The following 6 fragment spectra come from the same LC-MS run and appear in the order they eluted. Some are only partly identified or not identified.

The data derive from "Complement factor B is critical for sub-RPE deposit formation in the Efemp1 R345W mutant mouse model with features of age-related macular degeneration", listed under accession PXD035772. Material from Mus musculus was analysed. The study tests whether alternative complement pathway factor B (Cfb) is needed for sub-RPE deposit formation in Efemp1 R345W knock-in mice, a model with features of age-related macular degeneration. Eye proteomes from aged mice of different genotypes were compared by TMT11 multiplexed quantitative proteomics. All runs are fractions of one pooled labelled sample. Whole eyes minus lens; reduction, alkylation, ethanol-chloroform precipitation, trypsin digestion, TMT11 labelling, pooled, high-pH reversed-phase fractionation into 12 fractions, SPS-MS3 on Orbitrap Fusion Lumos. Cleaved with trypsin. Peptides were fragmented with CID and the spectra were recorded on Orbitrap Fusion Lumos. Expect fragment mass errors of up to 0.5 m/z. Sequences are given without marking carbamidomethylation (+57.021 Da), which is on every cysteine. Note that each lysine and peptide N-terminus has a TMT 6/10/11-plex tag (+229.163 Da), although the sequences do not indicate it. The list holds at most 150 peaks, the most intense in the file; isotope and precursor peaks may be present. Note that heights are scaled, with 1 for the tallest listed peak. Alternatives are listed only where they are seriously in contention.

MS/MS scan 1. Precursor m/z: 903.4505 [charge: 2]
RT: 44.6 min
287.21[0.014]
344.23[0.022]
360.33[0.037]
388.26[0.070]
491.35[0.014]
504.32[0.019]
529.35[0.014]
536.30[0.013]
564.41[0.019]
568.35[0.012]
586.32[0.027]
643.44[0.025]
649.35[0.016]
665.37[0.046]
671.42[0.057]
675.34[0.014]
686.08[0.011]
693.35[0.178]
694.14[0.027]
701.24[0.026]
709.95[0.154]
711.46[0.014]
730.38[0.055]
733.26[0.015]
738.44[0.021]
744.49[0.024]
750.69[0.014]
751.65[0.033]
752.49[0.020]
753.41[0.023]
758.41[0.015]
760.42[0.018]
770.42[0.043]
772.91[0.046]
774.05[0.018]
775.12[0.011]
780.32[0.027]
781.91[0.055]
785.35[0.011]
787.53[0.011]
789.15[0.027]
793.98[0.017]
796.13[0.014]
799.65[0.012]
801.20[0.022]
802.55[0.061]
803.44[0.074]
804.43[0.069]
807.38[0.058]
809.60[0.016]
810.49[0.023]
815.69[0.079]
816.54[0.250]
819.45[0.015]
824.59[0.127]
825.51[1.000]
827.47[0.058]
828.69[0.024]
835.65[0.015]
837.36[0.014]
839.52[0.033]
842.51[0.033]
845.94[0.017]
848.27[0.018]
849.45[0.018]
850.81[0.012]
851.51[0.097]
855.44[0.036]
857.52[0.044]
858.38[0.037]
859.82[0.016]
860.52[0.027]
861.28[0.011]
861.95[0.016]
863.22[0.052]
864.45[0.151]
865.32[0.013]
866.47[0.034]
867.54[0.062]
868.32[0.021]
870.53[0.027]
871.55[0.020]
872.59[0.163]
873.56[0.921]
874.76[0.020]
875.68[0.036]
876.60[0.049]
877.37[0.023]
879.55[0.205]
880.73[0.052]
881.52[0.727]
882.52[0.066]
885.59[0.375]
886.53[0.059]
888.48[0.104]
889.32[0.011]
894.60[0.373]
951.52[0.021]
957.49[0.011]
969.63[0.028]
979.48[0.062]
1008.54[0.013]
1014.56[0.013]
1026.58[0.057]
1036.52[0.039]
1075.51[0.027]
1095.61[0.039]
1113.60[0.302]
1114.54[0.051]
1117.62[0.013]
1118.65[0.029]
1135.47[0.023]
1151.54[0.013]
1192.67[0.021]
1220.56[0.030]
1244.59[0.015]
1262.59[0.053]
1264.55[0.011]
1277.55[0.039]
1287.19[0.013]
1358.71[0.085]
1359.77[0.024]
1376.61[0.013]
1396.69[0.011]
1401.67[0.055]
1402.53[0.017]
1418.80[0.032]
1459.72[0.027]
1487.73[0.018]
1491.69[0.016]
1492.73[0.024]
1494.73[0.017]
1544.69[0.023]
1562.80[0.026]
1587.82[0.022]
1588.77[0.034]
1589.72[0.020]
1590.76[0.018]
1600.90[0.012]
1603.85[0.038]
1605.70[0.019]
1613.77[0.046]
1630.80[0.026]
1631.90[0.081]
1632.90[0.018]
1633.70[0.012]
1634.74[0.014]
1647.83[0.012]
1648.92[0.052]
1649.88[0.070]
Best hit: GTPGESGAAGPSGPIGSR with a sodium ion in place of a proton (+21.982 Da) (unlocalised) (strong)
Annotation:
- 360.33: a2+
- 388.26: b2+
- 586.32: y6+
- 665.37: a5+
- 693.35: b5+
- 709.95: y16++
- 753.41: y8-NH3+
- 770.42: y8+
- 780.32: b6+
- 810.49: y9-NH3+
- 827.47: y9+
- 881.52: y10-NH3+
- 882.52: y10-NH3+ M+1
- 894.60: prec-H2O++
- 969.63: y11+
- 979.48: b9+
- 1026.58: y12+
- 1036.52: b10+
- 1095.61: y13-H2O+
- 1113.60: y13+
- 1114.54: y13+ M+1
- 1220.56: b12+
- 1277.55: b13+
- 1401.67: y16-NH3+
- 1402.53: y16-NH3+ M+1
- 1418.80: y16+
- 1459.72: a15+
- 1544.69: b16+
- 1603.85: a17+
- 1613.77: b17-H2O+
- 1631.90: b17+
- 1632.90: b17+ M+1

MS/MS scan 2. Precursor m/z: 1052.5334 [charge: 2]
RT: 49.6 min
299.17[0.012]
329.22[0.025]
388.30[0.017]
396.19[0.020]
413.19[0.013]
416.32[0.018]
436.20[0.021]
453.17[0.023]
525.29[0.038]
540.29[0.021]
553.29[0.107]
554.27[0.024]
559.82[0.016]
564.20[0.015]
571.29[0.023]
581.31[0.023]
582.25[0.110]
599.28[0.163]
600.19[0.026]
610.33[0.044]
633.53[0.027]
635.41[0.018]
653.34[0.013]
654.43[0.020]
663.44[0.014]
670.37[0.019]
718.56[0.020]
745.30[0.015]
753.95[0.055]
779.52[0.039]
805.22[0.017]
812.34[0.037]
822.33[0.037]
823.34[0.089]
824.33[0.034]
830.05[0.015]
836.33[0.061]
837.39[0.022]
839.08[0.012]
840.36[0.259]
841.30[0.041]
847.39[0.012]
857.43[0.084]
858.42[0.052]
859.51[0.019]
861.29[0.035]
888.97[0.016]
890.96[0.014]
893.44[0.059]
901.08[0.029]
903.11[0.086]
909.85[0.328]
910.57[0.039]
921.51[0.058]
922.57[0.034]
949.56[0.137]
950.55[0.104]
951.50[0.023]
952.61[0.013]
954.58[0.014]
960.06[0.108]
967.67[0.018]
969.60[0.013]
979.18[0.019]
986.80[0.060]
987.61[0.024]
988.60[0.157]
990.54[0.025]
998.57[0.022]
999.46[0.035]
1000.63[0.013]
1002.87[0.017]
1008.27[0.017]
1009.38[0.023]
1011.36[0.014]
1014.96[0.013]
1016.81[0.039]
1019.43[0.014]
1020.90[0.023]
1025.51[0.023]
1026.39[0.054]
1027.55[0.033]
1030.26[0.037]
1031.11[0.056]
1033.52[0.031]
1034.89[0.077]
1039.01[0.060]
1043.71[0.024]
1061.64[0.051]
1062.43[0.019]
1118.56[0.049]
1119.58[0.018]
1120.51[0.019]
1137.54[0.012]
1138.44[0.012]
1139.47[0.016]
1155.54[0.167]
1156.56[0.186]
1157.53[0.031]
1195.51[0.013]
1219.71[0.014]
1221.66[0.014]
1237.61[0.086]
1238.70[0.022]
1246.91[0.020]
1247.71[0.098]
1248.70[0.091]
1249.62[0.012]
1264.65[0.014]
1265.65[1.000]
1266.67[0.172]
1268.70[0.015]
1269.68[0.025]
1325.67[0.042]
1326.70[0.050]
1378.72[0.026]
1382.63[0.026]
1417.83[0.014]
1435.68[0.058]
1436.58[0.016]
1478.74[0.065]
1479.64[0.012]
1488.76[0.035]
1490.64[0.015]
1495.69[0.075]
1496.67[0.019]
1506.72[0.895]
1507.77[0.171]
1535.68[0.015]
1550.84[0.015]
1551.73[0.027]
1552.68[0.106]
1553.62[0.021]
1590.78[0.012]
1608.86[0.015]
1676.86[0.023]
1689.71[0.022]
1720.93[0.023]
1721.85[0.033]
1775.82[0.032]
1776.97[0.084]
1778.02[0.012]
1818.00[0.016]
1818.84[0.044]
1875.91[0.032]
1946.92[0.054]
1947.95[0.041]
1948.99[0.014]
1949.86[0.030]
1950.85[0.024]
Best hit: GPP(+15.99)GPQGLP(+15.99)GQP(+15.99)GTAGEPGR (very weak)
Annotation:
- 329.22: y3+
- 633.53: b5-H2O+
- 779.52: b6+
- 836.33: b7+
- 837.39: b7+ M+1
- 840.36: y9-NH3+
- 841.30: y9-NH3+ M+1
- 857.43: y9+
- 858.42: y9+ M+1
- 909.85: y19++
- 921.51: a8+
- 949.56: b8+
- 950.55: b8+ M+1
- 1025.51: y11-NH3+
- 1043.71: prec-H2O++
- 1155.54: y12+
- 1247.71: b11+
- 1248.70: b11+ M+1
- 1325.67: y14+
- 1435.68: y15-H2O+
- 1436.58: y15-H2O+ M+1
- 1720.93: y18+
- 1775.82: b17+

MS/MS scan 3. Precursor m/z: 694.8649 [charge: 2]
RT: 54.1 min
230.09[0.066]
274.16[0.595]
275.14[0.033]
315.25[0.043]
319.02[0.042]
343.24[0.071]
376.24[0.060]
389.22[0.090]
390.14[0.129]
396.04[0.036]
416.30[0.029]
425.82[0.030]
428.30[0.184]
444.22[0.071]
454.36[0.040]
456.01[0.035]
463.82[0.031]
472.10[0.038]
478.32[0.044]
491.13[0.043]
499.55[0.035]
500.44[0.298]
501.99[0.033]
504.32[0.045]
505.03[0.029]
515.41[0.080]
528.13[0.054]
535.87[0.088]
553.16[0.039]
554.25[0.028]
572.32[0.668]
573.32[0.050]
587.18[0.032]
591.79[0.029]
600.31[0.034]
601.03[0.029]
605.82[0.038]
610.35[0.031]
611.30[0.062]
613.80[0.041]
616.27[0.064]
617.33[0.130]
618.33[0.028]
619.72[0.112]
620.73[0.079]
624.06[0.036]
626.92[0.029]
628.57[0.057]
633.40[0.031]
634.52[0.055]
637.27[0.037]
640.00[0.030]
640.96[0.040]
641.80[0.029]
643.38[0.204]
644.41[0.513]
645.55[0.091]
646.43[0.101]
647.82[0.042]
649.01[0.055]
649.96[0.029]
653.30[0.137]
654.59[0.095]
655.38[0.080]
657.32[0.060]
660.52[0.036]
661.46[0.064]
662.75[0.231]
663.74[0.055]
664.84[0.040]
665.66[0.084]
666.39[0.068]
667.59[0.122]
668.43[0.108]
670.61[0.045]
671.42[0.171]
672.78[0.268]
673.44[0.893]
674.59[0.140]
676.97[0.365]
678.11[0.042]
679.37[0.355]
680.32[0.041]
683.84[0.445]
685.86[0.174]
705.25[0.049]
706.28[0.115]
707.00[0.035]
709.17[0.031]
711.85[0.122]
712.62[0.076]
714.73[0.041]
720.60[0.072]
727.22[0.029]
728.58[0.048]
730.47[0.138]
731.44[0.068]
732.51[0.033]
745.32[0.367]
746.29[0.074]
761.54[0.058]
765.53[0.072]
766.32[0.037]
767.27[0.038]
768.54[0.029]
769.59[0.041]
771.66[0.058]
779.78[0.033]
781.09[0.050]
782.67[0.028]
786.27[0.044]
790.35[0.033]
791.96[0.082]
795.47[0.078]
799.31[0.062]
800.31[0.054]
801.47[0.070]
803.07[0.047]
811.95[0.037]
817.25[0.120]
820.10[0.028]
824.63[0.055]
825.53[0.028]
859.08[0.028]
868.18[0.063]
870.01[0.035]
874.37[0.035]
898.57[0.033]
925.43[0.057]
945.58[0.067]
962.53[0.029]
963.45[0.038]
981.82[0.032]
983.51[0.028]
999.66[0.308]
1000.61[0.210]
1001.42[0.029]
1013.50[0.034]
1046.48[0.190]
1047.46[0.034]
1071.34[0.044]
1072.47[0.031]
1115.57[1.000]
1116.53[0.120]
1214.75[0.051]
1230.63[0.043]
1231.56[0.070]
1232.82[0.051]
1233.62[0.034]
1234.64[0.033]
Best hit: LTAEPSGDDVR (very strong)
Calculated monoisotopic mass: 1387.7146 Da | Specificity: one end was not made by the enzyme | Order not shown by the fragments: T2-A3, P5-G7, V10-R11
Annotation:
- 274.16: y2+
- 315.25: a1+
- 343.24: b1+
- 389.22: y3+
- 416.30: a2+
- 504.32: y4+
- 515.41: b3+
- 644.41: b4+
- 645.55: b4+ M+1
- 685.86: prec-H2O++
- 745.32: y7+
- 746.29: y7+ M+1
- 874.37: y8+
- 1046.48: y10+
- 1047.46: y10+ M+1
- 1115.57: b9+
- 1116.53: b9+ M+1

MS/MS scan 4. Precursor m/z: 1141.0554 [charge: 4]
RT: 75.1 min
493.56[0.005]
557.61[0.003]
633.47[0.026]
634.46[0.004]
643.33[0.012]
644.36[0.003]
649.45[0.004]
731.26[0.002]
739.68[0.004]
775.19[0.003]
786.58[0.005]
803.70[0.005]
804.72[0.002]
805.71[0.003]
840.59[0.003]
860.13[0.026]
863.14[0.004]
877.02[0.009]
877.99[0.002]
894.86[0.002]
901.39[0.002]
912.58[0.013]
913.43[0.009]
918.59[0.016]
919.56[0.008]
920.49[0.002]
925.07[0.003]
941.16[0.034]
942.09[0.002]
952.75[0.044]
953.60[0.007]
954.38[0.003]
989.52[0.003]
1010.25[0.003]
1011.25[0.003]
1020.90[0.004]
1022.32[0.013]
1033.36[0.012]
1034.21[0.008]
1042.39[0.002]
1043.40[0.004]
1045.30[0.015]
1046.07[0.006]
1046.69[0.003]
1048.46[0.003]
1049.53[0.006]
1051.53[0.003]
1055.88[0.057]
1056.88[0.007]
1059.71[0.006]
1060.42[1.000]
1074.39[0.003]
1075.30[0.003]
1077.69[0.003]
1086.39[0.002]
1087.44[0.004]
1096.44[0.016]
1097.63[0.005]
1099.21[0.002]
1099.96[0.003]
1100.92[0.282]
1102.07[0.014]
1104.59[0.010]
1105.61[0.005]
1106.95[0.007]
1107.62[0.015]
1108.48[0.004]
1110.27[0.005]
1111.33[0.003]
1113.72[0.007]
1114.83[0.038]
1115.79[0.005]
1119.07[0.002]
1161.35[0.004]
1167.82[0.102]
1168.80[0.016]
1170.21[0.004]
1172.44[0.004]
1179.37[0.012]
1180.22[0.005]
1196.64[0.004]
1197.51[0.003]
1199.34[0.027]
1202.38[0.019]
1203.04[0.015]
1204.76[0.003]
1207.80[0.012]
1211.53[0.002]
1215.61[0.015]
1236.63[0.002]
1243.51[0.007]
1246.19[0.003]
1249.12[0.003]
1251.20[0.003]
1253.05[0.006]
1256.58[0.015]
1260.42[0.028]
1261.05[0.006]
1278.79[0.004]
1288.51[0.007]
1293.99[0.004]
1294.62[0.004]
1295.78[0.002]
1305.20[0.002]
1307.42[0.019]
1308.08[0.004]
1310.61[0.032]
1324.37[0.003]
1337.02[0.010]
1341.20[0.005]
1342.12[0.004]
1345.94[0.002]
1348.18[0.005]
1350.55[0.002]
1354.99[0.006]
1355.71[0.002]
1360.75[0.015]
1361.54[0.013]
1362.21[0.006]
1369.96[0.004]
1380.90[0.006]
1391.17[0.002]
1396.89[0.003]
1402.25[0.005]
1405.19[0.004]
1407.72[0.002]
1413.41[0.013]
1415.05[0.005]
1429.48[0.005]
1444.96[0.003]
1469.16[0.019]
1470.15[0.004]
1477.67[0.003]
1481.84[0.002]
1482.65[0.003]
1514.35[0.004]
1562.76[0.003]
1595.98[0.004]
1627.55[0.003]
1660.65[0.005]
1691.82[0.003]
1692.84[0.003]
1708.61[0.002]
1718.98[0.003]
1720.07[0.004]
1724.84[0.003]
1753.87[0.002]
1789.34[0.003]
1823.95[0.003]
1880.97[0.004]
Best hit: no peptide assigned

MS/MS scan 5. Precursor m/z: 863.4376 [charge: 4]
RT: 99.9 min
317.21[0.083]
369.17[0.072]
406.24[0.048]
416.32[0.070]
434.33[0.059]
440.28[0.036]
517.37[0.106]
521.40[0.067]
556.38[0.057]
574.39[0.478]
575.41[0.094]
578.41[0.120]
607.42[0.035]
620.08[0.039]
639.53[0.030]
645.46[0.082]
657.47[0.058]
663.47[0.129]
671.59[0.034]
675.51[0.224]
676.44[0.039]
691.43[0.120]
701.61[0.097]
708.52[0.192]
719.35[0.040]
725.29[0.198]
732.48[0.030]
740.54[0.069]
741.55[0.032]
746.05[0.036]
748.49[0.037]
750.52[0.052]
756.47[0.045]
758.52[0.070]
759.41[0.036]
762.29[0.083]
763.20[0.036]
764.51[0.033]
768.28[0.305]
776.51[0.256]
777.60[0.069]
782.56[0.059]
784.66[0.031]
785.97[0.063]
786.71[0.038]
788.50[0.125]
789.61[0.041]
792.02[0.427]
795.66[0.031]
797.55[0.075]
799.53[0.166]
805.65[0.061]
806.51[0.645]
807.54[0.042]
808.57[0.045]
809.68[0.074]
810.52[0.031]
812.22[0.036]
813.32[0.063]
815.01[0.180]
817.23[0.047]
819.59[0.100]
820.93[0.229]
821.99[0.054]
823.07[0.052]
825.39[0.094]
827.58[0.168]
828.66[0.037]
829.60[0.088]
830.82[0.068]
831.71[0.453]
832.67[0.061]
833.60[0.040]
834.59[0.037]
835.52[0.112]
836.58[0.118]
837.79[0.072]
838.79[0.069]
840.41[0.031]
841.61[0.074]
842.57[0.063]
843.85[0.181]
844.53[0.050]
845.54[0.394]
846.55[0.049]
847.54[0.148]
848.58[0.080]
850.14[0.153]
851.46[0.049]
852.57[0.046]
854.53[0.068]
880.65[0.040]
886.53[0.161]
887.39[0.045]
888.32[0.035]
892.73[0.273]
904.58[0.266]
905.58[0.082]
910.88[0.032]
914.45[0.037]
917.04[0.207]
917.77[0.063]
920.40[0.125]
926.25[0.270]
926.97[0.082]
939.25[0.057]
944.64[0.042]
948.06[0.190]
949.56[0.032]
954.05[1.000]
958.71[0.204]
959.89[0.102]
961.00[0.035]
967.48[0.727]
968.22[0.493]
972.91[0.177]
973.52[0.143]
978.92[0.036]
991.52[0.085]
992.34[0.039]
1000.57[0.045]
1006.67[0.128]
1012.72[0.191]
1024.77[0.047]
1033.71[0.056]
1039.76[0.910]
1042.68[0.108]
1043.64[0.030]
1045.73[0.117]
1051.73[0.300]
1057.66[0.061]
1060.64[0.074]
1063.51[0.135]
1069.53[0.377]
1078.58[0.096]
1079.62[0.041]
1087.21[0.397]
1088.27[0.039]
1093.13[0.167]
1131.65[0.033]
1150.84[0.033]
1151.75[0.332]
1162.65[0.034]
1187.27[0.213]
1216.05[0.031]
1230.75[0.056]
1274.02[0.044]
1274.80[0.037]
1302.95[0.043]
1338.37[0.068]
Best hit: TAQIIVN(+0.98)NEHPQQETPAAEASSGATTGTVAAR (weak); or TAQIIVNN(+0.98)EHPQQETPAAEASSGATTGTVAAR (very weak); or TAQ(+0.98)IIVNNEHPQQETPAAEASSGATTGTVAAR (very weak); or TAQIIVNNEHPQ(+0.98)QETPAAEASSGATTGTVAAR (very weak)
The site of the modification is ambiguous.
Annotation (top candidate):
- 317.21: y3+
- 416.32: y4+
- 517.37: y5+
- 574.39: y6+
- 575.41: y6+ M+1
- 675.51: y7+
- 676.44: y7+ M+1
- 756.47: b5+
- 776.51: y8+
- 777.60: y8+ M+1
- 788.50: b12++
- 829.60: y9-H2O+
- 847.54: y9+
- 848.58: y9+ M+1
- 886.53: y10-H2O+
- 887.39: y10-H2O+ M+1
- 904.58: y10+
- 905.58: y10+ M+1
- 917.04: b14++
- 967.48: b15++
- 973.52: y11-H2O+
- 991.52: y11+
- 992.34: y11+ M+1
- 1078.58: y12+
- 1079.62: y12+ M+1
- 1087.21: b18++
- 1151.75: b19++
- 1187.27: b20++

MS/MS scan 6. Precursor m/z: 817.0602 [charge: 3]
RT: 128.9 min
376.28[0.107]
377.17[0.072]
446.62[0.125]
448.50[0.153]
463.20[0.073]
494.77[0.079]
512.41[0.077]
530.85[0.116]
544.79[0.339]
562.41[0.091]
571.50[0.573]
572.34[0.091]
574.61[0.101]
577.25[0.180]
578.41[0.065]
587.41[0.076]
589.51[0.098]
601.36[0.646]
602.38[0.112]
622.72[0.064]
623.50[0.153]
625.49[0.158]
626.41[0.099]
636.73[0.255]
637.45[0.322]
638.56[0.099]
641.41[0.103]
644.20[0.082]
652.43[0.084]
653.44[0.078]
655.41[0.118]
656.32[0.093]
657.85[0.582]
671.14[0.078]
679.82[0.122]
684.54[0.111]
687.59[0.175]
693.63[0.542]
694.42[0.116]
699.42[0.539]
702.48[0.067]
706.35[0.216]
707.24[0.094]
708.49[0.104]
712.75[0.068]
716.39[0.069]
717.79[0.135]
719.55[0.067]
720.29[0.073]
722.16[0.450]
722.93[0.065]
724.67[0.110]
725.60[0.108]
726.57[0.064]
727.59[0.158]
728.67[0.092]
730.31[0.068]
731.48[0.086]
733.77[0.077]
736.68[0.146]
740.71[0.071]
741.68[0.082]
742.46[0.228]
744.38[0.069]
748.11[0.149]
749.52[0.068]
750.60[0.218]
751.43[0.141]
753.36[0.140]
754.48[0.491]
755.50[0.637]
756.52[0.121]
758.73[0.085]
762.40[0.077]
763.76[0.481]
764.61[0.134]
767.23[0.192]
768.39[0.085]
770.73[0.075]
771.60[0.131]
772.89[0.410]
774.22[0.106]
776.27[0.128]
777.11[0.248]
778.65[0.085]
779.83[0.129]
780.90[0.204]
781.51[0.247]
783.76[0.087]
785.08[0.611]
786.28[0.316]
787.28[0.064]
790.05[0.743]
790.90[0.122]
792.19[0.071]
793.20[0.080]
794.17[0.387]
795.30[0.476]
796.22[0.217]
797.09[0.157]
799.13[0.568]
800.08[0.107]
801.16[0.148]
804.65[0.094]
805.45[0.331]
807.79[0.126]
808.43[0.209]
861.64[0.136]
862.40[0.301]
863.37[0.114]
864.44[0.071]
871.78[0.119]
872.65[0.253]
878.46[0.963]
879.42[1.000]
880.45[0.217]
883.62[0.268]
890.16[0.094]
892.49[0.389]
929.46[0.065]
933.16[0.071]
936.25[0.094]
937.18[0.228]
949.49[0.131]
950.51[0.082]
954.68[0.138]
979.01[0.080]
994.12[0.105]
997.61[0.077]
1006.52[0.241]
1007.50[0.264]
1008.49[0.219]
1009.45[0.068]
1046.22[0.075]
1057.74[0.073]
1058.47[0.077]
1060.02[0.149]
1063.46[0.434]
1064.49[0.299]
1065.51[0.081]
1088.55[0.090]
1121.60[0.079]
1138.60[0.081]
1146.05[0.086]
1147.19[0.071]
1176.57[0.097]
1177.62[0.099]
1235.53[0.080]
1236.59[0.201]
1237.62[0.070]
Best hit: TAIHTAAMDMLGGSGVENQCR as its M+1 isotope (very strong)
Calculated monoisotopic mass: 2447.1558 Da | Order not shown by the fragments: T1-H4, M8-D9, C20-R21
Annotation:
- 448.50: b7++
- 463.20: y3+
- 571.50: b9++
- 577.25: y4+
- 578.41: y4+ M+1
- 652.43: b4+
- 693.63: b11++
- 706.35: y5+
- 707.24: y5+ M+1
- 722.16: b12++
- 750.60: b13++
- 753.36: b5+
- 785.08: b14-H2O++
- 794.17: b14++
- 805.45: y6+
- 862.40: y7+
- 863.37: y7+ M+1
- 949.49: y8+
- 950.51: y8+ M+1
- 1006.52: y9+
- 1057.74: b19++
- 1063.46: y10+
- 1064.49: y10+ M+1
- 1176.57: y11+